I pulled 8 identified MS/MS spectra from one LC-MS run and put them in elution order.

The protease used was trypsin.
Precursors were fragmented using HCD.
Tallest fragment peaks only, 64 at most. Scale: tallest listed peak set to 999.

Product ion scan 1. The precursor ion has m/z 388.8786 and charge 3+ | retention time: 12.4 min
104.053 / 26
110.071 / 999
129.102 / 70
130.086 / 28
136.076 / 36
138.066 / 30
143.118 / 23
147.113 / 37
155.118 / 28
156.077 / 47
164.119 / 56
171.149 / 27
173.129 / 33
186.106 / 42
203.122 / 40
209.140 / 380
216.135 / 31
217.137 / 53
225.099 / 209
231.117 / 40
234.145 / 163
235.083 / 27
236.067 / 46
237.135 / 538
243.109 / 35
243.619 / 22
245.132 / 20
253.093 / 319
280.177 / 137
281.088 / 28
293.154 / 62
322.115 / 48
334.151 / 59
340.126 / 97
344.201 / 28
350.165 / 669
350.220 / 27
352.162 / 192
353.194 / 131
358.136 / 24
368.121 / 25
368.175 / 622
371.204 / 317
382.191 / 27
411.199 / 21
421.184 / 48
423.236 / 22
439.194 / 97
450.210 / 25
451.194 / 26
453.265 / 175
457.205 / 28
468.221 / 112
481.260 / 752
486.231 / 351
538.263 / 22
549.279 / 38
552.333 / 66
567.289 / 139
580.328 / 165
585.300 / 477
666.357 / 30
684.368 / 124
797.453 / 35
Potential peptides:
- HVMLVVDHSK, probability 0.99
Calculated monoisotopic mass: 1163.6121 Da
Bond coverage: 8 of 9
Order not shown by the fragments: H1-V2
Peak identities: 104.053 [M immonium]; 110.071 [H immonium]; 129.102 [y1-H2O]; 130.086 [y1-NH3]; 147.113 [y1]; 186.106 [y3 2+]; 203.122 [int. VM-CO]; 209.140 [a2]; 216.135 [y2-H2O]; 217.137 [int. ML-CO]; 225.099 [int. HS]; 231.117 [int. VM]; 234.145 [y2]; 237.135 [b2]; 243.619 [y4 2+]; 245.132 [int. ML]; 253.093 [int. DH]; 293.154 [y5 2+]; 322.115 [int. DHS-H2O]; 340.126 [int. DHS]; 344.201 [int. VML]; 350.165 [b3-H2O]; 352.162 [int. VDH]; 353.194 [y3-H2O]; 368.175 [b3]; 371.204 [y3]; 439.194 [int. VDHS]; 453.265 [a4]; 468.221 [y4-H2O]; 481.260 [b4]; 486.231 [y4]; 552.333 [a5]; 567.289 [y5-H2O]; 580.328 [b5]; 585.300 [y5]; 666.357 [y6-H2O]; 684.368 [y6]; 797.453 [y7]

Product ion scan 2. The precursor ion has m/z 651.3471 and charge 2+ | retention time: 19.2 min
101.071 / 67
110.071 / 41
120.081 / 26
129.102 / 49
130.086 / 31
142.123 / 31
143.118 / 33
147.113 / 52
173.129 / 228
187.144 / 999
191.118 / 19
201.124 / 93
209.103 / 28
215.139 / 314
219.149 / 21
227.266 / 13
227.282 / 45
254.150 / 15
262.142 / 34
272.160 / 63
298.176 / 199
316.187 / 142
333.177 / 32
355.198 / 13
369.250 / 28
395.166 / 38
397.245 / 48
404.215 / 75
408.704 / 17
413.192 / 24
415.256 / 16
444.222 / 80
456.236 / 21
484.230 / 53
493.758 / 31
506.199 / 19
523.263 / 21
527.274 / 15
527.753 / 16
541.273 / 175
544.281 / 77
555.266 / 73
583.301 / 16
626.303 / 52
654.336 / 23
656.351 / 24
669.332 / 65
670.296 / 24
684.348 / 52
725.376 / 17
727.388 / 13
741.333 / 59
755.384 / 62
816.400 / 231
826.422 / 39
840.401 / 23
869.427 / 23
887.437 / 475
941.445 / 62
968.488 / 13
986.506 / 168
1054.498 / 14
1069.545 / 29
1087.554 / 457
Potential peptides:
- TITVAFQHAADK, probability 0.99
Calculated monoisotopic mass: 1300.6776 Da
Bond coverage: 10 of 11
Order not shown by the fragments: T1-I2
Peak identities: 101.071 [Q immonium]; 110.071 [H immonium]; 120.081 [F immonium]; 129.102 [y1-H2O]; 130.086 [y1-NH3]; 147.113 [y1]; 173.129 [int. TV-CO]; 187.144 [a2]; 201.124 [int. TV]; 209.103 [int. HA]; 215.139 [b2]; 254.150 [int. TVA-H2O]; 262.142 [y2]; 272.160 [int. TVA]; 298.176 [b3-H2O]; 316.187 [b3]; 333.177 [y3]; 395.166 [int. HAAD]; 397.245 [b4-H2O]; 404.215 [y4]; 408.704 [y7 2+]; 413.192 [int. FQH]; 415.256 [b4]; 444.222 [y8 2+]; 484.230 [int. AFQH]; 493.758 [y9 2+]; 523.263 [y5-H2O]; 541.273 [y5]; 544.281 [y10 2+]; 669.332 [y6]; 816.400 [y7]; 869.427 [y8-H2O]; 887.437 [y8]; 968.488 [y9-H2O]; 986.506 [y9]; 1069.545 [y10-H2O]; 1087.554 [y10]

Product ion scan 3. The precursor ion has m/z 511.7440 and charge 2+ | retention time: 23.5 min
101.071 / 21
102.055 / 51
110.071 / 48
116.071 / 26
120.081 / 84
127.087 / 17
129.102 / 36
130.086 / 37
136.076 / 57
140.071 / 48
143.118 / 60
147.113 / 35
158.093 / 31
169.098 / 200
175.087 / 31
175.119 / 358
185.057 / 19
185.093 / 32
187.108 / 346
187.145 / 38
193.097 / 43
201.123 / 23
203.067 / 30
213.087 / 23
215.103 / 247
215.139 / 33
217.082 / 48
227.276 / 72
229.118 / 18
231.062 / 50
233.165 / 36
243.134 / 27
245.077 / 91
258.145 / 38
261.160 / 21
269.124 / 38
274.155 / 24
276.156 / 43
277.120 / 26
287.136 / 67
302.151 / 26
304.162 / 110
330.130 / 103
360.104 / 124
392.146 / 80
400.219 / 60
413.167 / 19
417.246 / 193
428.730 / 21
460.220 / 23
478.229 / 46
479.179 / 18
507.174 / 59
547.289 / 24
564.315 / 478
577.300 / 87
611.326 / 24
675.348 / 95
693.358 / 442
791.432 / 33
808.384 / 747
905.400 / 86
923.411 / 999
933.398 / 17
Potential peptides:
- VDDEFIER, probability 0.99
Calculated monoisotopic mass: 1021.4716 Da
Bond coverage: 7 of 7
Order not shown by the fragments: none
Peak identities: 102.055 [E immonium]; 120.081 [F immonium]; 158.093 [y1-NH3]; 175.119 [y1]; 187.108 [a2]; 203.067 [int. DD-CO]; 215.103 [b2]; 215.139 [int. IE-CO]; 217.082 [int. DE-CO]; 231.062 [int. DD]; 233.165 [int. FI-CO]; 243.134 [int. IE]; 245.077 [int. DE]; 261.160 [int. FI]; 277.120 [int. EF]; 287.136 [y2-NH3]; 304.162 [y2]; 330.130 [b3]; 360.104 [int. DDE]; 392.146 [int. DEF]; 400.219 [y3-NH3]; 417.246 [y3]; 507.174 [int. DDEF]; 547.289 [y4-NH3]; 564.315 [y4]; 675.348 [y5-H2O]; 693.358 [y5]; 808.384 [y6]; 905.400 [y7-H2O]; 923.411 [y7]

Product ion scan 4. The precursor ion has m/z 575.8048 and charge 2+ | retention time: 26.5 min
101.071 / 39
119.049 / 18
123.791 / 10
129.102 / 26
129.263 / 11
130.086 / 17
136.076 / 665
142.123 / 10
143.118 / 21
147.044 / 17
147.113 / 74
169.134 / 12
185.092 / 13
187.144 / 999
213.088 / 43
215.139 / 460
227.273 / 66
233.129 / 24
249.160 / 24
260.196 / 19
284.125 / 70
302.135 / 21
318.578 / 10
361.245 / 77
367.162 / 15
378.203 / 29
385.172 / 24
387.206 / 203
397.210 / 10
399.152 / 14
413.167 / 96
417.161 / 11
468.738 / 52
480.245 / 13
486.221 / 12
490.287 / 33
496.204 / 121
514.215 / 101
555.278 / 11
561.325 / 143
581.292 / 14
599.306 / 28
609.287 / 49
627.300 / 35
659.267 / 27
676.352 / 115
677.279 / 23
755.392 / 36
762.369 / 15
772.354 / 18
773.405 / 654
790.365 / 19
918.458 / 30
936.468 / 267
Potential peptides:
- TLYPDAETIK, probability 0.99
Calculated monoisotopic mass: 1149.5918 Da
Bond coverage: 8 of 9
Order not shown by the fragments: T1-L2
Peak identities: 129.102 [y1-H2O]; 130.086 [y1-NH3]; 136.076 [Y immonium]; 147.113 [y1]; 185.092 [int. PD-CO]; 187.144 [a2]; 213.088 [int. PD]; 215.139 [b2]; 260.196 [y2]; 284.125 [int. PDA]; 302.135 [int. AET]; 361.245 [y3]; 378.203 [b3]; 387.206 [y7 2+]; 413.167 [int. PDAE]; 417.161 [int. DAET]; 468.738 [y8 2+]; 490.287 [y4]; 514.215 [int. PDAET]; 561.325 [y5]; 627.300 [int. PDAETI]; 676.352 [y6]; 755.392 [y7-H2O]; 762.369 [a7]; 772.354 [b7-H2O]; 773.405 [y7]; 790.365 [b7]; 918.458 [y8-H2O]; 936.468 [y8]

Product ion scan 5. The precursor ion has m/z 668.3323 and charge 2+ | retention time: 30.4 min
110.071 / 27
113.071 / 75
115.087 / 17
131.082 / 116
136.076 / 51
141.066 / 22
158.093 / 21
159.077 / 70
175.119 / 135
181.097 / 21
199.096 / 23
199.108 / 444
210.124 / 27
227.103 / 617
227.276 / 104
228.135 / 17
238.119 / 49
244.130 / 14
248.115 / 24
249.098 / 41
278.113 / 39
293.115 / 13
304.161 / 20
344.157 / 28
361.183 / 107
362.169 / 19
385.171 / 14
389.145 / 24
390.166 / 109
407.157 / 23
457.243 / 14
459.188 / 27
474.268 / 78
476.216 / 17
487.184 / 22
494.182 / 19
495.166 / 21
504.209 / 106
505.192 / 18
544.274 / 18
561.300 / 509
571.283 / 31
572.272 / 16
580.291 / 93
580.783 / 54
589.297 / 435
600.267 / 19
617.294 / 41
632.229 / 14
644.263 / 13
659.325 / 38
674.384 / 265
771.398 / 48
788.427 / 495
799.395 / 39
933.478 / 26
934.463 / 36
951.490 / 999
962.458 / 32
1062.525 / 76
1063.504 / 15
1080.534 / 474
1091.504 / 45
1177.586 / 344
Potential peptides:
- GTPEYNISLGER, probability 0.99
Calculated monoisotopic mass: 1334.6466 Da
Bond coverage: 10 of 11
Order not shown by the fragments: G1-T2
Peak identities: 131.082 [a2]; 136.076 [Y immonium]; 141.066 [b2-H2O]; 158.093 [y1-NH3]; 159.077 [b2]; 175.119 [y1]; 181.097 [int. TP-H2O]; 199.108 [int. TP]; 227.103 [int. PE]; 228.135 [a3]; 238.119 [b3-H2O]; 278.113 [int. YN]; 293.115 [int. EY]; 304.161 [y2]; 344.157 [y3-NH3]; 361.183 [y3]; 385.171 [b4]; 389.145 [int. EYN-H2O]; 390.166 [int. PEY]; 407.157 [int. EYN]; 457.243 [y4-NH3]; 474.268 [y4]; 504.209 [int. PEYN]; 544.274 [y5-NH3]; 561.300 [y5]; 580.291 [y10-H2O 2+]; 580.783 [y10-NH3 2+]; 589.297 [y10 2+]; 617.294 [int. PEYNI]; 644.263 [b6-H2O]; 659.325 [precursor-H2O 2+]; 674.384 [y6]; 771.398 [y7-NH3]; 788.427 [y7]; 933.478 [y8-H2O]; 934.463 [y8-NH3]; 951.490 [y8]; 1062.525 [y9-H2O]; 1063.504 [y9-NH3]; 1080.534 [y9]; 1177.586 [y10]

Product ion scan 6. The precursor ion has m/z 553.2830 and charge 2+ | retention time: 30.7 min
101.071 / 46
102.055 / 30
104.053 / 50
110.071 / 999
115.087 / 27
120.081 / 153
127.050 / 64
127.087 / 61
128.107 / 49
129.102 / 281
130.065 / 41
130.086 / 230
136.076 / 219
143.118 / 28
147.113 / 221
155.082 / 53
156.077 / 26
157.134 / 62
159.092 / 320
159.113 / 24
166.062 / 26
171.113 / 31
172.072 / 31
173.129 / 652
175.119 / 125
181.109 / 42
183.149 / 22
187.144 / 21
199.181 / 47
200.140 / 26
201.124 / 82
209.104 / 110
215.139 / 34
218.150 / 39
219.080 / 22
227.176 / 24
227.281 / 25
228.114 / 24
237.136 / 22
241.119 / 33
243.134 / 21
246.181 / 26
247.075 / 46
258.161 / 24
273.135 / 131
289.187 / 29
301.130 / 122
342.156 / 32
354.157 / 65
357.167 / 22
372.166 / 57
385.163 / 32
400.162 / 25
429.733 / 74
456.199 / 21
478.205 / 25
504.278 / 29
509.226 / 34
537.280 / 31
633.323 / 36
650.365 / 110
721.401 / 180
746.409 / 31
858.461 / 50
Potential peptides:
- MDLLESAGAAK, probability 0.90
Calculated monoisotopic mass: 1104.5485 Da
Bond coverage: 7 of 10
Order not shown by the fragments: M1-D2, S6-G8
Peak identities: 102.055 [E immonium]; 104.053 [M immonium]; 129.102 [y1-H2O]; 130.086 [y1-NH3]; 147.113 [y1]; 200.140 [y2-H2O]; 201.124 [y2-NH3]; 218.150 [y2]; 219.080 [a2]; 247.075 [b2]; 289.187 [y3]; 504.278 [y6]; 633.323 [y7]; 746.409 [y8]

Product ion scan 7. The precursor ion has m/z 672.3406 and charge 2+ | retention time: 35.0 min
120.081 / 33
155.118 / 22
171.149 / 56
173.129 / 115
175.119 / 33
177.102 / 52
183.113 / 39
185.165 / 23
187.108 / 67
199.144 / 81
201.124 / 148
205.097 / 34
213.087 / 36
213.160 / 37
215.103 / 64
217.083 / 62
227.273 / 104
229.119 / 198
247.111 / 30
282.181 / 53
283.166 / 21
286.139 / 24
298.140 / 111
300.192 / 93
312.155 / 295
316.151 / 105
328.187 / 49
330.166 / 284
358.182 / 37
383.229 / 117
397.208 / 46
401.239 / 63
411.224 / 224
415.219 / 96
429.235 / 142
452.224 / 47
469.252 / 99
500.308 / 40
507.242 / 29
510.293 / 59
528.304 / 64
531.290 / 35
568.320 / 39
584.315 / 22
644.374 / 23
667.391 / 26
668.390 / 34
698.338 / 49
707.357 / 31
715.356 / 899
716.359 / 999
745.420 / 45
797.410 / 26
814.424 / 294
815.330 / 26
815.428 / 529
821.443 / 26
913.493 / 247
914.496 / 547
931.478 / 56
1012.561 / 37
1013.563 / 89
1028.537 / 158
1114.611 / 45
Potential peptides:
- DVTPDATLAVADR, probability 0.90
Calculated monoisotopic mass: 1342.6729 Da
Bond coverage: 7 of 12
Order not shown by the fragments: D1-V2, D5-A6, A9-D12
Peak identities: 175.119 [y1]; 187.108 [a2]; 215.103 [b2]; 298.140 [b3-H2O]; 316.151 [b3]; 531.290 [y5]; 644.374 [y6]; 745.420 [y7]; 931.478 [y9]; 1028.537 [y10]

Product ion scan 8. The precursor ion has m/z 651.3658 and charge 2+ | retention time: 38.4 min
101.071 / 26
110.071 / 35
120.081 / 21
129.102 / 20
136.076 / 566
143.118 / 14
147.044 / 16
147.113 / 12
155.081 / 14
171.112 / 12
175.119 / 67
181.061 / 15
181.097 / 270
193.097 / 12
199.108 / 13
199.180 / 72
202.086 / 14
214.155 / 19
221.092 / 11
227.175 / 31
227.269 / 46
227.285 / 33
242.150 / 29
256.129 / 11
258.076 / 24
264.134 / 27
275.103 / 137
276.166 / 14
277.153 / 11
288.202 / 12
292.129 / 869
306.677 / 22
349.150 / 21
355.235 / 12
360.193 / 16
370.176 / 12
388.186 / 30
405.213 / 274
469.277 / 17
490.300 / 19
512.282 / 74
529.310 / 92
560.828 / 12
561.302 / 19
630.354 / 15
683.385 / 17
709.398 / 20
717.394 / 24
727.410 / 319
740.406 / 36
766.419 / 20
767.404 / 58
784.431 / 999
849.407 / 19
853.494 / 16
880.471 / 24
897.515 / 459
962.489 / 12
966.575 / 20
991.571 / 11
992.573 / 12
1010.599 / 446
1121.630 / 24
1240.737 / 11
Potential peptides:
- YQLIGPTPSGLR, probability 0.99
Calculated monoisotopic mass: 1300.7139 Da
Bond coverage: 8 of 11
Order not shown by the fragments: Y1-Q2, P8-G10
Peak identities: 101.071 [Q immonium]; 136.076 [Y immonium]; 143.118 [int. IG-CO]; 155.081 [int. GP]; 171.112 [int. IG]; 175.119 [y1]; 181.097 [int. PT-H2O]; 199.108 [int. PT]; 199.180 [int. LI-CO]; 214.155 [int. QL-CO]; 227.175 [int. LI]; 242.150 [int. QL]; 256.129 [int. GPT]; 264.134 [a2]; 275.103 [b2-NH3]; 288.202 [y2]; 292.129 [b2]; 306.677 [y6-H2O 2+]; 355.235 [int. QLI]; 388.186 [b3-NH3]; 405.213 [b3]; 512.282 [y5-NH3]; 529.310 [y5]; 560.828 [y11-H2O 2+]; 630.354 [y6]; 709.398 [y7-H2O]; 727.410 [y7]; 766.419 [y8-H2O]; 767.404 [y8-NH3]; 784.431 [y8]; 897.515 [y9]; 1010.599 [y10]; 1121.630 [y11-NH3]